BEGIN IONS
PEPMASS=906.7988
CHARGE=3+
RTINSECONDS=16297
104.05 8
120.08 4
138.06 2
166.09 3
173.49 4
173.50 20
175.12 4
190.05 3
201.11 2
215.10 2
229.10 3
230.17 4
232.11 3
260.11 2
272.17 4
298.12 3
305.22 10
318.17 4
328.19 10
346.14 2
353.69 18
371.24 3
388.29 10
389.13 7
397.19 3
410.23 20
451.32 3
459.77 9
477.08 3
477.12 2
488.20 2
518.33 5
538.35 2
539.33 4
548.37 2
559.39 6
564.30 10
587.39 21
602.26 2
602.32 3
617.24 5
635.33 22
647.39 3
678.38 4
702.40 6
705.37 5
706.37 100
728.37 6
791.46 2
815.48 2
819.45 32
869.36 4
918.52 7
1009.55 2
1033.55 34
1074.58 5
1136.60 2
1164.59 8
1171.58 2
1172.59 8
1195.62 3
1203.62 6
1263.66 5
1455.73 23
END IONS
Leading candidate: (tmtpro)-SGDAAIVDMVPGK(tmtpro)PMC(cam)VESF (confidence 0.99)
Modifications: a TMTpro tag on the N-terminus, a TMTpro tag on K13 and carbamidomethylation on C16 | Chemical formula: C106[13C]14H194N24[15N]4O36S3 | Precursor error: +0.8 ppm | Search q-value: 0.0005 | From protein: Elongation factor 1-alpha 1 (Eef1a1, P10126) | Position in protein: 396-415
Peak annotations:
104.05: imm M
120.08: imm F
166.09: y1
201.11: int PM-CO
215.10: int VD
229.10: int PM
232.11: int C(cam)V-CO
260.11: int C(cam)V
305.22: tag ion
328.19: int IVD
346.14: int VDM
389.13: int PMC(cam)
488.20: int PMC(cam)V
564.30: b3
587.39: int PGK(tmtpro)
617.24: int PMC(cam)VE
635.33: b4
678.38: a5
706.37: b5
728.37: y10++
791.46: a6
815.48: int PGK(tmtpro)PM
819.45: b6
869.36: y7
918.52: b7
1033.55: b8
1136.60: a9
1164.59: b9
1263.66: b10
1455.73: y10

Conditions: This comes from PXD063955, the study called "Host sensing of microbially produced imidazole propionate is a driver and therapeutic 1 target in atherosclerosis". Origin (species): Mus musculus. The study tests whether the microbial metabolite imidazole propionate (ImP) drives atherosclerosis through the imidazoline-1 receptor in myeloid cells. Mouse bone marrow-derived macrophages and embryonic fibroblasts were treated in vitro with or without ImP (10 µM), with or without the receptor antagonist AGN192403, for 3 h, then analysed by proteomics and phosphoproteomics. Digestion was done with trypsin. The instrument was Orbitrap Fusion, and the fragmentation method was HCD.